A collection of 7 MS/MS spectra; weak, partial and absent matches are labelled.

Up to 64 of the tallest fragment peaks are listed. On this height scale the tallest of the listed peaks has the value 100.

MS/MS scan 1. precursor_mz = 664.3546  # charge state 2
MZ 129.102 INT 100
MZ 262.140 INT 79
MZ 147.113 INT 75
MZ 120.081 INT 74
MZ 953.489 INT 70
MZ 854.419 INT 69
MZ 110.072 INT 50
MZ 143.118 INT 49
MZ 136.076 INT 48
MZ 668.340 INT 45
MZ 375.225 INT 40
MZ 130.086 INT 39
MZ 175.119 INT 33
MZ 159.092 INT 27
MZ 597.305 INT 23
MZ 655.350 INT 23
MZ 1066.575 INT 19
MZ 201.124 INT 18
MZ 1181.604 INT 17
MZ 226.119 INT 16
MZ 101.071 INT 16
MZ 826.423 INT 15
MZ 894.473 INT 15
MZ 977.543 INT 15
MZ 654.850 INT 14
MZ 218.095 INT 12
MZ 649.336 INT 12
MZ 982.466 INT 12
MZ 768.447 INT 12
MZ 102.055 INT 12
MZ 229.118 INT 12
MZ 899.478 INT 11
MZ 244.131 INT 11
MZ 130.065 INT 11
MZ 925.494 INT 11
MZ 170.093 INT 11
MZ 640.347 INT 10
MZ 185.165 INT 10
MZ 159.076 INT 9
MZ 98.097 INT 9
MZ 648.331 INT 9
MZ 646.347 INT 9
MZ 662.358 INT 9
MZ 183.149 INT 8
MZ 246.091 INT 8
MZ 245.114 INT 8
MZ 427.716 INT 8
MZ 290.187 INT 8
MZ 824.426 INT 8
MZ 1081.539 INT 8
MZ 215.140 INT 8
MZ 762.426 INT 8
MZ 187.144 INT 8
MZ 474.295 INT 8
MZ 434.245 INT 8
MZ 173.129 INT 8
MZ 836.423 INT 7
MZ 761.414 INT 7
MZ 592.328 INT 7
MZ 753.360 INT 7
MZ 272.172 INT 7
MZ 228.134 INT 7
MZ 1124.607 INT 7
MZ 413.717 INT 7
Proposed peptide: GSFK[Methyl]YAWVLDK
ID confidence: 85%
Other contenders: other (15%)
Formula: C65H94N14O16 | Precursor mass error: -1.9 ppm | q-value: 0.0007 | Order not fixed by the main ion series: G1-S2, F3-K4
Fragment ions: {"imm(F)": 120.081, "y1-H2O+": 129.102, "y1-NH3+": 130.086, "imm(Y)": 136.076, "y1+": 147.113, "imm(W)": 159.092, "LD-CO internal": 201.124, "LD internal": 229.118, "y2-H2O+": 244.131, "y2-NH3+": 245.114, "y2+": 262.140, "FK[Methyl] internal": 290.187, "y3+": 375.225, "b7++": 427.716, "b4+": 434.245, "y4+": 474.295, "y9++": 592.328, "b5+": 597.305, "a6+": 640.347, "precursor-H2O++": 655.350, "b6+": 668.340, "a7+": 826.423, "b7+": 854.419, "y7+": 894.473, "a8+": 925.494, "b8+": 953.489, "b9+": 1066.575, "b10+": 1181.604}

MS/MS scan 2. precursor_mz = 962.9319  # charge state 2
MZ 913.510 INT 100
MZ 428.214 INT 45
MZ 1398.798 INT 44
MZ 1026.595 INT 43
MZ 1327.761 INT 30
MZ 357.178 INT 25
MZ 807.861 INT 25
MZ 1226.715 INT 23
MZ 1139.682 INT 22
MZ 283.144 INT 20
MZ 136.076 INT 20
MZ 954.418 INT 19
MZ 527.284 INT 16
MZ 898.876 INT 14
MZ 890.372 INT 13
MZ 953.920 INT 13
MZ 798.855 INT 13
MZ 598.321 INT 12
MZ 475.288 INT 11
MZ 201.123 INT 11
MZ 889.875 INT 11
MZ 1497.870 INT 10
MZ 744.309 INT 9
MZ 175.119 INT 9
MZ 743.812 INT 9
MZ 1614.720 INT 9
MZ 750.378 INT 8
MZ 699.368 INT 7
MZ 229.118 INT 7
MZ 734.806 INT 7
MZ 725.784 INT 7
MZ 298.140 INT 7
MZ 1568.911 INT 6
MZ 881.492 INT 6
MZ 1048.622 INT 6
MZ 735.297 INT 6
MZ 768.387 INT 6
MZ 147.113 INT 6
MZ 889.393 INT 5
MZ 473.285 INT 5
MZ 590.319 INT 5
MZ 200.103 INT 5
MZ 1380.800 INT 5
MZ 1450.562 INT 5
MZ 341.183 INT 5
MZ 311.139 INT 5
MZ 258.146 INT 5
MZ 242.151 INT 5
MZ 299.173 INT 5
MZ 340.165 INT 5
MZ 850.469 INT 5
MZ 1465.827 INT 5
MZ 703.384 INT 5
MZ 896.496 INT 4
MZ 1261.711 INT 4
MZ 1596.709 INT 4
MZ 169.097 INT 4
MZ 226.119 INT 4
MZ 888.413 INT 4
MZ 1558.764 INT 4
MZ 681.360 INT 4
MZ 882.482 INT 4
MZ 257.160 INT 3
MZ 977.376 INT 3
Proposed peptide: FYPAEWQDFLDSLQK, carrying a potassium ion in place of a proton (+37.956 Da) at an undetermined site
ID confidence: 40%
Other contenders: other (60%)
Fragment ions: {"imm(Y)": 136.076, "y1+": 147.113, "y2-H2O+": 257.160, "y2-NH3+": 258.146, "a2+": 283.144, "PAE internal": 298.140, "b2+": 311.139, "y4+": 475.288, "y5+": 590.319, "y13-H2O++": 798.855, "y13++": 807.861, "y7+": 850.469, "y14++": 889.393, "precursor-H2O++": 953.920, "precursor-NH3++": 954.418, "b11+": 1450.562, "y13-H2O+": 1596.709, "y13+": 1614.720}

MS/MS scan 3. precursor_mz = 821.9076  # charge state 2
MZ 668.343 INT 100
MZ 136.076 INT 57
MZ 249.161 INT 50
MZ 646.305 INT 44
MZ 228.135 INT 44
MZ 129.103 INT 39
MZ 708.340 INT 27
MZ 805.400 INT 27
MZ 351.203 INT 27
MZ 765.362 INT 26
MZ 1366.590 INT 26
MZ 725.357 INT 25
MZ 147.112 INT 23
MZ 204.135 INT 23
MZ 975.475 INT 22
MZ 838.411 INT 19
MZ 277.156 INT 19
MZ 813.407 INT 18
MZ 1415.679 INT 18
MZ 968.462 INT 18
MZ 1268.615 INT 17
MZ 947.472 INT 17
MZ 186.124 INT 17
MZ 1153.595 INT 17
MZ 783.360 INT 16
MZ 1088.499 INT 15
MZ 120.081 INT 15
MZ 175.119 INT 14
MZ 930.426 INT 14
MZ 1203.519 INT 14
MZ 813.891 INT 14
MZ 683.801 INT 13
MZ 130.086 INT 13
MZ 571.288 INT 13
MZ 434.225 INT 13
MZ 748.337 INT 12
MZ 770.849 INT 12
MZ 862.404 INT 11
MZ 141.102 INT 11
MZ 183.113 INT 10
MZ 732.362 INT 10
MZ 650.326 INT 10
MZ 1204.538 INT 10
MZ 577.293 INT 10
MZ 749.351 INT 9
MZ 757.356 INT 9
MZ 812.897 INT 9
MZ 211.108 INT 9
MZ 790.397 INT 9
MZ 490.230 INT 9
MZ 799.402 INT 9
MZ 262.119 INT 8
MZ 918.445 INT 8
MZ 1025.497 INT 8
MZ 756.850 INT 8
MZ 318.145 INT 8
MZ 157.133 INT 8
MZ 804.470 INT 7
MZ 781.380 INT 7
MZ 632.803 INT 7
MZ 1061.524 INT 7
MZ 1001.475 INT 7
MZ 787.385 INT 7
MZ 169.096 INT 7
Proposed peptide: INFDK[Carbamidomethyl]YHPGYFGK
ID confidence: 75%
Other contenders: other (25%)
Fragment ions: {"imm(F)": 120.081, "y1-H2O+": 129.103, "y1-NH3+": 130.086, "imm(Y)": 136.076, "y1+": 147.112, "y2-H2O+": 186.124, "y2+": 204.135, "b2-NH3+": 211.108, "b2+": 228.135, "NF internal": 262.119, "PGY internal": 318.145, "y3+": 351.203, "b4+": 490.230, "y5+": 571.288, "y9++": 577.293, "y6+": 668.343, "y11++": 708.340, "y12-NH3++": 756.850, "y12-NH3++ isotope": 757.356, "y12++": 765.362, "y7+": 805.400, "precursor-H2O++": 812.897, "b6+": 838.411, "a7+": 947.472, "y8+": 968.462, "b7+": 975.475, "y9+": 1153.595, "y10+": 1268.615, "y11+": 1415.679}

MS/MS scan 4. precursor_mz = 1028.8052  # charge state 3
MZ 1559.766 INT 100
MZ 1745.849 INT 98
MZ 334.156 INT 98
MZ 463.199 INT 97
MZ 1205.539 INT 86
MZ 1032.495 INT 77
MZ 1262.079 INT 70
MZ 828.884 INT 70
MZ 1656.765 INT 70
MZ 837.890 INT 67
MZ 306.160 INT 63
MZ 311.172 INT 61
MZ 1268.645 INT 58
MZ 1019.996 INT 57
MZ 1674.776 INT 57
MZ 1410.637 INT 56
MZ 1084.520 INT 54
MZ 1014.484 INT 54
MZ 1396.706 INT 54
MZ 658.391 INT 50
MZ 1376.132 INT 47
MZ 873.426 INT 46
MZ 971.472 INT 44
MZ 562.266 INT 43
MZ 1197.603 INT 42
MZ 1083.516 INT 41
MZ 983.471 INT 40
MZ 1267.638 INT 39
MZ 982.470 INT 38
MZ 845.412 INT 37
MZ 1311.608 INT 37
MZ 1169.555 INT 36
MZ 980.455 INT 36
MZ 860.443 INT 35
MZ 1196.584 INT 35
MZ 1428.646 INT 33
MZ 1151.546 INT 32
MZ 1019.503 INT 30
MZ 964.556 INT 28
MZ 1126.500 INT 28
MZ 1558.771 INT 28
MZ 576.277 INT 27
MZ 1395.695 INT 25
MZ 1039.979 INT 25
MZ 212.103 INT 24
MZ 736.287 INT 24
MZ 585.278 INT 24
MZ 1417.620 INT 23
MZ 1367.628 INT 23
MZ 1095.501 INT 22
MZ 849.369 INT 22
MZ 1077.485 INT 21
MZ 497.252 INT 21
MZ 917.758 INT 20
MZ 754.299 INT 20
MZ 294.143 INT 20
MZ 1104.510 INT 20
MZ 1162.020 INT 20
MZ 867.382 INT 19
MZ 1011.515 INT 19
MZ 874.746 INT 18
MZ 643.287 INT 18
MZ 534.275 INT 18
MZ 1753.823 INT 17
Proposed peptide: FWEVISDEHGID[Dehydrated]PTGSYHGDSDLQLER
ID confidence: 10%
Other contenders: FWEVISDEHGIDPT[Dehydrated]GSYHGDSDLQLER (10%); FWEVISDEHGIDPTGSYHGD[Dehydrated]SDLQLER (10%); FWEVISDEHGIDPTGS[Dehydrated]YHGDSDLQLER (5%); other (65%)
Localization is not certain.
Fragment ions (top candidate): {"a2+": 306.160, "b2+": 334.156, "b3+": 463.199, "a4+": 534.275, "b4+": 562.266, "y10-H2O++": 576.277, "y10++": 585.278, "PTGSYH internal": 643.287, "y5+": 658.391, "y15-H2O++": 828.884, "y15++": 837.890, "y7+": 860.443, "y24+++": 874.746, "y25+++": 917.758, "y9-H2O+": 1014.484, "y9+": 1032.495, "y19++": 1039.979, "y20-H2O++": 1095.501, "y20++": 1104.510, "y10-H2O+": 1151.546, "y21++": 1162.020, "y10+": 1169.555, "y22++": 1205.539, "y23++": 1262.079, "y24++": 1311.608, "y25-NH3++": 1367.628, "y25++": 1376.132, "b12+": 1410.637, "y15-H2O+": 1656.765, "y15+": 1674.776}

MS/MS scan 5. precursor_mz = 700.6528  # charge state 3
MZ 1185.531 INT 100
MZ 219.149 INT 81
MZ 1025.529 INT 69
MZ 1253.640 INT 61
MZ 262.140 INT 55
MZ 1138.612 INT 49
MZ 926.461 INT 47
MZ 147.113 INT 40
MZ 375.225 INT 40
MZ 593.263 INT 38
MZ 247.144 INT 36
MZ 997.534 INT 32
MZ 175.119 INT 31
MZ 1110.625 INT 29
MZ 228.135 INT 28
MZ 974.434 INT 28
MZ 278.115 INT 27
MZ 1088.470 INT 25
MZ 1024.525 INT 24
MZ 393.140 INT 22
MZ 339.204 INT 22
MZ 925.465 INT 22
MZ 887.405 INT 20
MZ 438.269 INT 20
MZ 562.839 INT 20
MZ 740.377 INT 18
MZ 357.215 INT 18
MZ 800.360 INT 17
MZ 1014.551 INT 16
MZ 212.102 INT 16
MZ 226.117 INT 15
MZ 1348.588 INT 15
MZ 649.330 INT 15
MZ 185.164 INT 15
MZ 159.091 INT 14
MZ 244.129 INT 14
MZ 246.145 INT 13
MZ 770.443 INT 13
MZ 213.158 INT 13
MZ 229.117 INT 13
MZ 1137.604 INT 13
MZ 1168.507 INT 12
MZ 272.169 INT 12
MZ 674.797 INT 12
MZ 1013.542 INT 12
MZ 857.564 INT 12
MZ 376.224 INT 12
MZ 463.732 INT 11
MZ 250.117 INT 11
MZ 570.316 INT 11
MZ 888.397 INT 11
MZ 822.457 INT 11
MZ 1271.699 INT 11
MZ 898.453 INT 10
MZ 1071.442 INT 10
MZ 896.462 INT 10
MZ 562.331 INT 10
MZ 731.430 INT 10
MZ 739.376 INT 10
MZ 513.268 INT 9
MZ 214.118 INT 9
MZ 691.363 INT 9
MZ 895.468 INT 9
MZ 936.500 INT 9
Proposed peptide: FVINYDYPNSSED[Dehydrated]YVHR
ID confidence: 55%
Other contenders: FVINYDYPNSSE[Dehydrated]DYVHR (20%); FVINYDYPNSS[Dehydrated]EDYVHR (5%); other (20%)
Localization is not certain.
Taxon: Homo sapiens
Fragment ions (top candidate): {"y1+": 175.119, "a2+": 219.149, "b2+": 247.144, "NYD internal": 393.140, "y10++": 593.263, "y11++": 674.797, "y6+": 800.360, "y7+": 887.405, "y8+": 974.434, "y9-NH3+": 1071.442, "y9+": 1088.470, "y10-NH3+": 1168.507, "y10+": 1185.531, "y11+": 1348.588}

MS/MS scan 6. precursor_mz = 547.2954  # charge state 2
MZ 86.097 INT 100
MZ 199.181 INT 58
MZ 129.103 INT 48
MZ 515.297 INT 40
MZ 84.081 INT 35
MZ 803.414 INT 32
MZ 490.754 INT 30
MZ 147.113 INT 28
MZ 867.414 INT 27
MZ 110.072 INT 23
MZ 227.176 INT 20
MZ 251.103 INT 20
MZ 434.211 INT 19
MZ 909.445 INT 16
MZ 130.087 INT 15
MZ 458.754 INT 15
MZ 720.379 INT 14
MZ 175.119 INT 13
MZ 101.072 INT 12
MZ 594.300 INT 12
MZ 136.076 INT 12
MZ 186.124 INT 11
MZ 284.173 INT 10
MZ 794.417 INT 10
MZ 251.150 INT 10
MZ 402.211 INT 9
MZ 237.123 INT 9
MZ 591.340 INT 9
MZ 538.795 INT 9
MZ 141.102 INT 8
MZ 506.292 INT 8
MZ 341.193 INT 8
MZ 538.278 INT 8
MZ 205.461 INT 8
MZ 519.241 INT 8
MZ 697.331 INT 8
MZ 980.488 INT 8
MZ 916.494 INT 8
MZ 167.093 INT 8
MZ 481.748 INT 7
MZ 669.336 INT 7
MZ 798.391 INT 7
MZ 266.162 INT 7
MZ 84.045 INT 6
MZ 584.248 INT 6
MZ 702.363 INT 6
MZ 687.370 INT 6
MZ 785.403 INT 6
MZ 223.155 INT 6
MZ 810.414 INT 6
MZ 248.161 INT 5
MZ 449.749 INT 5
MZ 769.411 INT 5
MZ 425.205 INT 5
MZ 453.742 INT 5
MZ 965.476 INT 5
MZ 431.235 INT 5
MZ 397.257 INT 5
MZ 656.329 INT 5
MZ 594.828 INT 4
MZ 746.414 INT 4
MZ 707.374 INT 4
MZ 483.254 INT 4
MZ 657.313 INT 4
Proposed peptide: ILM[Oxidation]EH[Carbamidomethyl]IHK
ID confidence: 70%
Other contenders: other (30%)
Fragment ions: {"imm(E-H2O)": 84.045, "imm(K-NH3)": 84.081, "imm(L/I)": 86.097, "imm(H)": 110.072, "y1-H2O+": 129.103, "y1-NH3+": 130.087, "y1+": 147.113, "a2+": 199.181, "IH-CO internal": 223.155, "b2+": 227.176, "IH internal": 251.150, "y2-H2O+": 266.162, "y2+": 284.173, "y3+": 397.257, "y6-CH4SO++": 402.211, "y6-H2O++": 425.205, "y6++": 434.211, "y7-CH4SO++": 458.754, "y7-H2O++": 481.748, "y7++": 490.754, "precursor-CH4SO++": 515.297, "LM[Oxidation]EH[Carbamidomethyl] internal": 584.248, "y4+": 591.340, "a5+": 669.336, "b5+": 697.331, "y5-H2O+": 702.363, "y5+": 720.379, "y6-CH4SO+": 803.414, "b6+": 810.414, "y6+": 867.414, "y7+": 980.488}

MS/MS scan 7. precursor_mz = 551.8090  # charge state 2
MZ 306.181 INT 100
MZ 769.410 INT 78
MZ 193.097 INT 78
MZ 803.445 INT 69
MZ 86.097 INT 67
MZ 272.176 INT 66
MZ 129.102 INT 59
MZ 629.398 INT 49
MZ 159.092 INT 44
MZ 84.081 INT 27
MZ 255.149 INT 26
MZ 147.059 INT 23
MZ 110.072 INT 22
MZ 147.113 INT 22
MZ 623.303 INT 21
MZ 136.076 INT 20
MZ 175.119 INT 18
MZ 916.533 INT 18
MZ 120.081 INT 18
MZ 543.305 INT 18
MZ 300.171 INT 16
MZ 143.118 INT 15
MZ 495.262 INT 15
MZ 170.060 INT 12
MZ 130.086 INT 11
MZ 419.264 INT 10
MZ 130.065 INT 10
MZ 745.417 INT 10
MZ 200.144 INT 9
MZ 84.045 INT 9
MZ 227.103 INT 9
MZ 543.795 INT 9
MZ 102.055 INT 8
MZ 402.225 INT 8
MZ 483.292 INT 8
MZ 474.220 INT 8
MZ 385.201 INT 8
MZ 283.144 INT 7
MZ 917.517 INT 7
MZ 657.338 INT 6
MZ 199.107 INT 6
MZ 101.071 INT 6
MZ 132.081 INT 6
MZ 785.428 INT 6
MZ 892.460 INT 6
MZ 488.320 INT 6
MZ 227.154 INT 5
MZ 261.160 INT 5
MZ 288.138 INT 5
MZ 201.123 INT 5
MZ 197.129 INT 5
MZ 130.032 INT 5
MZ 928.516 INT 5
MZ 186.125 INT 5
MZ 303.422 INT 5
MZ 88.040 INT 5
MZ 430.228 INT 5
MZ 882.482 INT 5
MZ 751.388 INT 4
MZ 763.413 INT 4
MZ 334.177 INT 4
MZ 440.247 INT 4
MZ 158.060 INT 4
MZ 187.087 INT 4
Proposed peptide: WLC[Propionamide]PLSGKK
ID confidence: 90%
Formula: C51H83N13O12S | Precursor mass error: +2.7 ppm | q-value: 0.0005 | Taxon: Homo sapiens | Order not fixed by the main ion series: P4-L5, S6-K8
Fragment ions: {"imm(K-NH3)": 84.081, "imm(L/I)": 86.097, "y1-H2O+": 129.102, "y1-NH3+": 130.086, "y1+": 147.113, "imm(W)": 159.092, "a2+": 272.176, "b2+": 300.171, "y7++": 402.225, "y4+": 419.264, "b3+": 474.220, "PLSGK internal": 483.292, "precursor-NH3++": 543.305, "y6+": 629.398, "y7-H2O+": 785.428, "y7+": 803.445, "y8+": 916.533}

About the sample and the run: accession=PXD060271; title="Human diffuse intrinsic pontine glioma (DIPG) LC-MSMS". Source organism: Homo sapiens. The sample: material: cells; extract: anti-Flag immunoprecipitation. Protein cleavage by trypsin. The instrument in this experiment was Q Exactive HF; ions were fragmented by HCD.